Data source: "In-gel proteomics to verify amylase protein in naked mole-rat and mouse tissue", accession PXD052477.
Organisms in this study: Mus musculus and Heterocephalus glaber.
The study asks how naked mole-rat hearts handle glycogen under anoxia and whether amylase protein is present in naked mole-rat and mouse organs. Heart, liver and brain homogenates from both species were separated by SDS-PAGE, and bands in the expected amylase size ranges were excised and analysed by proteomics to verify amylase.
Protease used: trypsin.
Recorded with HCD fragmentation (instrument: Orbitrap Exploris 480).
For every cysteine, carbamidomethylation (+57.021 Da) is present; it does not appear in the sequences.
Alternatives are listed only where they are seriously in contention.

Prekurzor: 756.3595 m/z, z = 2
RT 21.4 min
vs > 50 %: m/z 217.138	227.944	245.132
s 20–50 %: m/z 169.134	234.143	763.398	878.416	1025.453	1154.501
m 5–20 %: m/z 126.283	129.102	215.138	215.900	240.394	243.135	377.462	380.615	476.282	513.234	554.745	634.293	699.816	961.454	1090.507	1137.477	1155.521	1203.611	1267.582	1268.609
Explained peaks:
a2: 217.14
b2: 245.13
y10: 1154.50
y9: 1025.45
y8: 878.42
y7: 763.40
y2: 234.14
y1-18: 129.10
y4: 476.28
y10-64: 1090.51
y9-64: 961.45
b5: 634.29
y11: 1267.58
y12^2+: 699.82
internal-IE: 243.14
y10-17: 1137.48
internal-IE-28: 215.14
y9^2+: 513.23
Shortlist:
* LMIEM[+15.9949]DGTENKSK - 99%
PTMs: oxidation on M5
Molecular formula: C61H106N16O24S2
Calculated mass: 1510.7007 Da
Error: +2.5 ppm
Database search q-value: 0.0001
Observed mass: 1510.704 Da